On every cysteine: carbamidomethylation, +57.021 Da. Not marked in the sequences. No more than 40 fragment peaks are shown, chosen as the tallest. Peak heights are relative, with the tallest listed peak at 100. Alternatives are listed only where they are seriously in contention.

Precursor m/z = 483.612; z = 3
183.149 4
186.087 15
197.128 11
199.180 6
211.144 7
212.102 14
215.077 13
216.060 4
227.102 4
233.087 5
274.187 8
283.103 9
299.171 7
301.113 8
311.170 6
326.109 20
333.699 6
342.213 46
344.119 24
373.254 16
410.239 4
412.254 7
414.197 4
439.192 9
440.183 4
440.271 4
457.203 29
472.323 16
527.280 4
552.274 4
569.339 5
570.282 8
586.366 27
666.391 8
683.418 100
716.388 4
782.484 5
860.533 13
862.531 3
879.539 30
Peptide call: [Carbamyl]-DGQILPVPNVVVR 0.99
From protein: Protein RCC2 (RCC2, Q9P258)
Ion assignments: 183.149 is internal LP-CO | 186.087 is internal GQ | 197.128 is internal PV | 211.144 is internal LP | 212.102 is internal PN | 216.060 is b2 | 274.187 is y2 | 299.171 is internal GQI | 311.170 is internal VPN | 326.109 is b3-H2O | 333.699 is y6-NH3(2+) | 342.213 is y6(2+) | 344.119 is b3 | 373.254 is y3 | 410.239 is internal VPNV | 412.254 is internal GQIL | 439.192 is b4-H2O | 440.271 is y8(2+) | 457.203 is b4 | 472.323 is y4 | 552.274 is b5-H2O | 569.339 is y5-NH3 | 570.282 is b5 | 586.366 is y5 | 666.391 is y6-NH3 | 683.418 is y6 | 782.484 is y7 | 879.539 is y8

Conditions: Sample origin: Homo sapiens. Sample conditions: strain: BT-474; material: cultured breast cancer cells; extract: full proteome, hydrophilic strong anion exchange fractionation; fraction: 4. Proteolysis: trypsin. The technique used to fragment the peptides was HCD.